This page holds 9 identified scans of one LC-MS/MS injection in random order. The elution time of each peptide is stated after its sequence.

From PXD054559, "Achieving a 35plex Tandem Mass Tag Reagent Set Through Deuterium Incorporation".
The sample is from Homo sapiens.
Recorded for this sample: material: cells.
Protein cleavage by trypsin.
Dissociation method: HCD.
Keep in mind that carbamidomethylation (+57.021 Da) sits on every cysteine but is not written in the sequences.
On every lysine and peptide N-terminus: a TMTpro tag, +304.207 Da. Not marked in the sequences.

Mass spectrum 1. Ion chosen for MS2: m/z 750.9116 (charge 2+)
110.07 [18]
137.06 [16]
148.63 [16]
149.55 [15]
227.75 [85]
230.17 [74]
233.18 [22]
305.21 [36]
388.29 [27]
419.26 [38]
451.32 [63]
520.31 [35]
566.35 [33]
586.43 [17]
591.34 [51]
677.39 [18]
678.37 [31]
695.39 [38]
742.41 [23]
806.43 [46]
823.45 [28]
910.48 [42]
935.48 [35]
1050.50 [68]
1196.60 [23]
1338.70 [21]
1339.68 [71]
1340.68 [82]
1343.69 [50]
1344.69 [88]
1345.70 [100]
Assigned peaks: 451.32 y1 +K | 566.35 y2 +D | 695.39 y3 +E | 823.45 y4 +Q | 910.48 y5 +S | 419.26 b1 +N | 520.31 b2 +T | 591.34 b3 +A | 678.37 b4 +S | 806.43 b5 +Q | 935.48 b6 +E | 1050.50 b7 +D | 742.41 p-NH3²⁺ | 305.21 tag ion
Ranked matches:
1) NTASQEDK | 0.99
Eluted at 11.1 min

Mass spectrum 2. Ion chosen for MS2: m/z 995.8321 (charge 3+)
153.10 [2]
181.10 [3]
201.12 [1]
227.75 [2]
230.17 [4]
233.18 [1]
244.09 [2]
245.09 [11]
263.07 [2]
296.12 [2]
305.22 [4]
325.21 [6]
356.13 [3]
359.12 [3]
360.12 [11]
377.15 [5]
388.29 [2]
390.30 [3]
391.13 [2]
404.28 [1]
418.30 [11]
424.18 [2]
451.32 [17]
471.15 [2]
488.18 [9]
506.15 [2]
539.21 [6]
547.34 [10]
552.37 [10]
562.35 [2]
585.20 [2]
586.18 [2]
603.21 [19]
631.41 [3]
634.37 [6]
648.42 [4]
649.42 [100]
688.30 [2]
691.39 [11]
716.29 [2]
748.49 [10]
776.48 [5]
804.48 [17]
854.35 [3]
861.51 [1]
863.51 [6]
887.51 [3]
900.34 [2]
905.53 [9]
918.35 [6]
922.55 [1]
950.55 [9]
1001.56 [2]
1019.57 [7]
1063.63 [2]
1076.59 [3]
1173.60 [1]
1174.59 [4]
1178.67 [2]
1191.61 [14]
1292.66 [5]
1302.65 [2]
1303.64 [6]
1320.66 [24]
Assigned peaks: 451.32 y1 +K | 552.37 y2 +T | 649.42 y3 +P | 325.21 y3²⁺ | 748.49 y4 +V | 863.51 y5 +D | 950.55 y6 +S | 1063.63 y7 +L | 418.30 b1 +L | 547.34 b2 +E | 634.37 b3 +S | 691.39 b4 +G | 804.48 b5 +L | 905.53 b6 +T | 1019.57 b7 +N | 1076.59 b8 +G | 1191.61 b9 +D | 1320.66 b10 +E | 631.41 y3-H2O | 887.51 b6-H2O | 1001.56 b7-H2O | 1173.60 b9-H2O | 1174.59 b9-NH3 | 1302.65 b10-H2O | 1303.64 b10-NH3 | 390.30 a1 | 776.48 a5 | 1292.66 a10 | 201.12 LS internal | 244.09 DQ internal | 245.09 PM[Oxidation] internal | 263.07 M[Oxidation]D internal | 359.12 DQD internal | 360.12 PM[Oxidation]D internal | 391.13 M[Oxidation]DQ internal | 488.18 PM[Oxidation]DQ internal | 506.15 M[Oxidation]DQD internal | 603.21 PM[Oxidation]DQD internal | 716.29 PM[Oxidation]DQDL internal | 305.22 tag ion
Ranked matches:
1) LESGLTNGDEPM[Oxidation]DQDLSDVPTK | 0.99
Eluted at 58.6 min

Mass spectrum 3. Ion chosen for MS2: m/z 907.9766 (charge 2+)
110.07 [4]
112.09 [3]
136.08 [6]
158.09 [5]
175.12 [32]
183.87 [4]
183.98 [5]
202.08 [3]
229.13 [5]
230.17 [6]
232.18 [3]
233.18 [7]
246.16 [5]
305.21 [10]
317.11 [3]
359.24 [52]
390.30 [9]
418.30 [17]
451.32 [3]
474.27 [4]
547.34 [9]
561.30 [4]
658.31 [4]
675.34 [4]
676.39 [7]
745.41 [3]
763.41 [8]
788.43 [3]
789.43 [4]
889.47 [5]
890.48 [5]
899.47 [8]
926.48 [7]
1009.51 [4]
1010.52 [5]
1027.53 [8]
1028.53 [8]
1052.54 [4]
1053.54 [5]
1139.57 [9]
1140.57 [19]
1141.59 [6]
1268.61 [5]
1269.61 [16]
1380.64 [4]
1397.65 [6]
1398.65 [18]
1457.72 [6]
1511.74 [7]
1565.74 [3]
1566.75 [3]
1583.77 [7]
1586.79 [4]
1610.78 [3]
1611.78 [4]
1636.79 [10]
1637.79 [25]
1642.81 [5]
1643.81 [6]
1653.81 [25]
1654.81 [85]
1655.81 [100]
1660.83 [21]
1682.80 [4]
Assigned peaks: 175.12 y1 +R | 246.16 y2 +A | 359.24 y3 +L | 474.27 y4 +D | 561.30 y5 +S | 675.34 y6 +N | 788.43 y7 +L | 889.47 y8 +T | 1052.54 y9 +Y | 1139.57 y10 +S | 1268.61 y11 +E | 1397.65 y12 +E | 418.30 b1 +L | 547.34 b2 +E | 763.41 b4 +ES | 926.48 b5 +Y | 1027.53 b6 +T | 158.09 y1-NH3 | 229.13 y2-NH3 | 658.31 y6-NH3 | 745.41 b4-H2O | 1009.51 b6-H2O | 390.30 a1 | 317.11 NSD internal | 112.09 imm R-NH3 | 136.08 imm Y | 305.21 tag ion | 890.48 y8 13C | 1028.53 b6 13C | 1053.54 y9 13C
Ranked matches:
1) LEESYTLNSDLAR | 0.99
Eluted at 50.7 min

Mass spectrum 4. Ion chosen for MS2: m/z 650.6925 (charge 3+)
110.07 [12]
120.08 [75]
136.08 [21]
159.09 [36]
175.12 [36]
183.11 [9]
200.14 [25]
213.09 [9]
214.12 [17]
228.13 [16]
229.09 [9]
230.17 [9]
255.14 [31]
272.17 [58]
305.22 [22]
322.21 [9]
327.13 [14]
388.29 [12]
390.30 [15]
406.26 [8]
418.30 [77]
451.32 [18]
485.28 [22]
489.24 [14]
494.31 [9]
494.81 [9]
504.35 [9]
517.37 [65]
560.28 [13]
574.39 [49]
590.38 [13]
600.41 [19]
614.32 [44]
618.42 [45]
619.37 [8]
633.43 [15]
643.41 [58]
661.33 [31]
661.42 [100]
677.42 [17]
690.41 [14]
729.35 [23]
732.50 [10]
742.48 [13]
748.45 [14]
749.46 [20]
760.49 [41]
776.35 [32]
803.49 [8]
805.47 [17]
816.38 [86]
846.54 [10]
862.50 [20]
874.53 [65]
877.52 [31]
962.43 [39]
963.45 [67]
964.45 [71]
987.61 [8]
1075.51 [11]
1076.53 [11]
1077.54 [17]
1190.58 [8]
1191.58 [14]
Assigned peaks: 175.12 y1 +R | 272.17 y2 +P | 485.28 y4 +NV | 614.32 y5 +E | 729.35 y6 +D | 816.38 y7 +S | 963.45 y8 +F | 1076.53 y9 +L | 1190.58 y10 +N | 418.30 b1 +L | 517.37 b2 +V | 574.39 b3 +G | 661.42 b4 +S | 760.49 b5 +V | 874.53 b6 +N | 987.61 b7 +L | 255.14 y2-NH3 | 643.41 b4-H2O | 742.48 b5-H2O | 390.30 a1 | 633.43 a4 | 846.54 a6 | 200.14 NL-CO internal | 214.12 VN internal | 228.13 NL internal | 120.08 imm F | 305.22 tag ion | 964.45 y8 13C
Ranked matches:
1) LVGSVNLFSDENVPR | 0.99
Eluted at 79.0 min

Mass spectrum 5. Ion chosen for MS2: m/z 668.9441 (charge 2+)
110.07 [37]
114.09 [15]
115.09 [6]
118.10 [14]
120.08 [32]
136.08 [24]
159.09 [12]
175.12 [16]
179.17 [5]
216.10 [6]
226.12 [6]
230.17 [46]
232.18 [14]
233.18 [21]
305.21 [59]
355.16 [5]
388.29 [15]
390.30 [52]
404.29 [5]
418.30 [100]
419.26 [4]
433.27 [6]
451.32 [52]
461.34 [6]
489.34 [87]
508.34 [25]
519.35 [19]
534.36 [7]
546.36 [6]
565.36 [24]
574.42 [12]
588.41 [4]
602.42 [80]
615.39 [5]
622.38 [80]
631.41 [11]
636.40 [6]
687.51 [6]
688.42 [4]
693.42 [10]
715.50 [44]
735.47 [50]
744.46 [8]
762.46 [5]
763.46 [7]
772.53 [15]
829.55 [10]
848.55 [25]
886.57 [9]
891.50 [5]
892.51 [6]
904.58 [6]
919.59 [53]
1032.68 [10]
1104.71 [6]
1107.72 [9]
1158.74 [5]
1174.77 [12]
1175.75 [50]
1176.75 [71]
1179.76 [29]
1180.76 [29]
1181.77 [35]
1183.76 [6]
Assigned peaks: 451.32 y1 +K | 508.34 y2 +G | 565.36 y3 +G | 622.38 y4 +G | 735.47 y5 +L | 848.55 y6 +L | 919.59 y7 +A | 418.30 b1 +I | 489.34 b2 +A | 602.42 b3 +L | 715.50 b4 +L | 772.53 b5 +G | 829.55 b6 +G | 886.57 b7 +G | 390.30 a1 | 461.34 a2 | 574.42 a3 | 687.51 a4 | 305.21 tag ion
Ranked matches:
1) IALLGGGK | 0.99
Eluted at 60.5 min

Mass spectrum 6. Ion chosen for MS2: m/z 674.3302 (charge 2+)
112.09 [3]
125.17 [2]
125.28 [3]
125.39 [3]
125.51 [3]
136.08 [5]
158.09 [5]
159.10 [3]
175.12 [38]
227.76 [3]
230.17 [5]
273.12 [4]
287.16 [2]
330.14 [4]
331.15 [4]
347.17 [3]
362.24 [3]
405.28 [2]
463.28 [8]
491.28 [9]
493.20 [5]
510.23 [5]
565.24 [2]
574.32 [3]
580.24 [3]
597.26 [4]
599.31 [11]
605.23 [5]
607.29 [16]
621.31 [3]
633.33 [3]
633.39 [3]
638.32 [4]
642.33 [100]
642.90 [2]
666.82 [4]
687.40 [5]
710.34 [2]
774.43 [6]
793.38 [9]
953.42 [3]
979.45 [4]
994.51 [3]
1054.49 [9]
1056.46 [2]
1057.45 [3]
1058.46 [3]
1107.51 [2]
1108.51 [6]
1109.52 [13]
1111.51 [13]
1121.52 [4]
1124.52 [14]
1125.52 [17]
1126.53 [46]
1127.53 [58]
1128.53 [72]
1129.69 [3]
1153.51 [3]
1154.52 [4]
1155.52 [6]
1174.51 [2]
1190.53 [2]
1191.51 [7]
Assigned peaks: 175.12 y1 +R | 347.17 y3 +GD | 510.23 y4 +Y | 597.26 y5 +S | 710.34 y6 +L | 362.24 b1 +G | 491.28 b2 +E | 638.32 b3 +M[Oxidation] | 158.09 y1-NH3 | 273.12 y2-NH3 | 330.14 y3-NH3 | 493.20 y4-NH3 | 580.24 y5-NH3 | 793.38 y7-CH4SO | 574.32 b3-CH4SO | 687.40 b4-CH4SO | 774.43 b5-CH4SO | 994.51 b7-CH4SO | 1155.52 b8-H2O | 463.28 a2 | 642.33 p-CH4SO²⁺ | 112.09 imm R-NH3 | 136.08 imm Y
Ranked matches:
1) GEM[Oxidation]LSYGDR | 0.99
Eluted at 15.7 min

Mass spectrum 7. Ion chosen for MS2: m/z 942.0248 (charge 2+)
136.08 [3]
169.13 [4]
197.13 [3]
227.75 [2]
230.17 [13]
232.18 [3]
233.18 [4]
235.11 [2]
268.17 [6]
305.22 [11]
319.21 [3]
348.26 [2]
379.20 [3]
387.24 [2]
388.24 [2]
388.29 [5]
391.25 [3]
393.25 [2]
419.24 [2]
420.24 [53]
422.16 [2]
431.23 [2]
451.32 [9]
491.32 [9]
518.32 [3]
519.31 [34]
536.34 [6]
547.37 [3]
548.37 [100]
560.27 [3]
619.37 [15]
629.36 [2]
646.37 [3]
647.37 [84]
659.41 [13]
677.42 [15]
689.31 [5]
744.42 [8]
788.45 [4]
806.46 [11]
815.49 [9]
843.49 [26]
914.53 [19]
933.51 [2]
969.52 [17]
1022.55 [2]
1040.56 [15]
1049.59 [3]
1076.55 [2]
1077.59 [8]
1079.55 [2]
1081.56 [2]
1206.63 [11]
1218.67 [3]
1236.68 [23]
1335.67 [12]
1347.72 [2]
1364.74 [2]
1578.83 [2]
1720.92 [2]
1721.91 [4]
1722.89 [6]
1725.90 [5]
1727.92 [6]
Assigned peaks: 451.32 y1 +K | 548.37 y2 +P | 677.42 y3 +E | 806.46 y4 +E | 969.52 y5 +Y | 1040.56 y6 +A | 1236.68 y8 +PV | 1364.74 y9 +Q | 420.24 b1 +D | 519.31 b2 +V | 647.37 b3 +Q | 744.42 b4 +P | 843.49 b5 +V | 914.53 b6 +A | 1077.59 b7 +Y | 1206.63 b8 +E | 1335.67 b9 +E | 659.41 y3-H2O | 788.45 y4-H2O | 1022.55 y6-H2O | 1218.67 y8-H2O | 1347.72 y9-NH3 | 629.36 b3-H2O | 491.32 a2 | 619.37 a3 | 815.49 a5 | 1049.59 a7 | 933.51 p-NH3²⁺ | 169.13 PV-CO internal | 197.13 PV internal | 235.11 AY internal | 268.17 PVA internal | 422.16 YEE internal | 431.23 PVAY internal | 560.27 PVAYE internal | 689.31 PVAYEE internal | 136.08 imm Y | 305.22 tag ion
Ranked matches:
1) DVQPVAYEEPK | 0.99
Eluted at 36.6 min

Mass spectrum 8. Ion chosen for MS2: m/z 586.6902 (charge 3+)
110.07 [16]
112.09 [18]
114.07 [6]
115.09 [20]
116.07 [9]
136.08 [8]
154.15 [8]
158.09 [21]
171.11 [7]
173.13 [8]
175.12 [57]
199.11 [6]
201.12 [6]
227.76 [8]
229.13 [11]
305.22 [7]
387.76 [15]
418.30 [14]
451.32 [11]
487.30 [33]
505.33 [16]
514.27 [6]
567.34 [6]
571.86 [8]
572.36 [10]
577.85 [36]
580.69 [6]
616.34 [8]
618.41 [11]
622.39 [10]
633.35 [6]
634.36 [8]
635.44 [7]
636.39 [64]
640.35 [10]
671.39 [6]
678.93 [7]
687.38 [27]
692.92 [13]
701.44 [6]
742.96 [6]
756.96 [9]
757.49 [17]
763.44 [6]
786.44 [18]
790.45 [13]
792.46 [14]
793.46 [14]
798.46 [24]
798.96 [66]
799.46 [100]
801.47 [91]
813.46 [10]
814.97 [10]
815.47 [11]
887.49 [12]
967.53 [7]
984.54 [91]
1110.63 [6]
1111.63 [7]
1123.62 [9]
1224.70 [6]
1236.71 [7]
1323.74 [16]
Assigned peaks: 175.12 y1 +R | 487.30 y4 +LQA | 616.34 y5 +E | 687.38 y6 +A | 786.44 y7 +V | 887.49 y8 +T | 984.54 y9 +P | 418.30 b1 +L | 505.33 b2 +S | 618.41 b3 +L | 387.76 b4²⁺ +R | 571.86 b8²⁺ | 636.39 b9²⁺ +E | 692.92 b10²⁺ +L | 756.96 b11²⁺ +Q | 158.09 y1-NH3 | 229.13 y2-NH3 | 967.53 y9-NH3 | 1123.62 y10-NH3 | 1236.71 y11-NH3 | 1323.74 y12-NH3 | 757.49 b4-NH3 | 580.69 p-H2O³⁺ | 171.11 VA internal | 173.13 SL-CO internal | 199.11 PT internal | 201.12 SL internal | 112.09 imm R-NH3 | 305.22 tag ion
Ranked matches:
1) LSLRPTVAELQAR | 0.99
Eluted at 51.9 min

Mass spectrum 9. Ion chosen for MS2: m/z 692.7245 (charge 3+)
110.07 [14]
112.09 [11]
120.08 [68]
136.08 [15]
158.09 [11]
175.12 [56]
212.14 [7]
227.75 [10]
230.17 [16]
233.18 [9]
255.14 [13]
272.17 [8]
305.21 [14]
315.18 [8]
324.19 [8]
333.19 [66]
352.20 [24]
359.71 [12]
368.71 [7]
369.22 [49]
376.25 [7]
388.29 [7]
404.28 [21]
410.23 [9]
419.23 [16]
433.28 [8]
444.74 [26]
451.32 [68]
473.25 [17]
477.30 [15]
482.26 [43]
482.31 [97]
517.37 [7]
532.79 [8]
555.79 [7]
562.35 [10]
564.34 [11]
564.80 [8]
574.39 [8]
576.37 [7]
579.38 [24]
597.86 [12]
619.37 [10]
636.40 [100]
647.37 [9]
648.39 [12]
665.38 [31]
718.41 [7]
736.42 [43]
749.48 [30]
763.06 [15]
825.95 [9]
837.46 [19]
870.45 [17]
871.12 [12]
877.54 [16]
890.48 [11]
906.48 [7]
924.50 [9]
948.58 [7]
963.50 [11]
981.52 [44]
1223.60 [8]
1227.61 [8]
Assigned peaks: 451.32 y1 +K | 579.38 y2 +Q | 636.40 y3 +G | 749.48 y4 +I | 877.54 y6 +GA | 948.58 y7 +A | 376.25 b1 +A | 477.30 b2 +T | 564.34 b3 +S | 665.38 b4 +T | 736.42 b5 +A | 837.46 b6 +T | 924.50 b7 +S | 981.52 b8 +G | 562.35 y2-NH3 | 619.37 y3-NH3 | 647.37 b4-H2O | 718.41 b5-H2O | 906.48 b7-H2O | 963.50 b8-H2O | 120.08 imm F | 305.21 tag ion
Ranked matches:
1) ATSTATSGFAGAIGQK | 0.99
Eluted at 47.1 min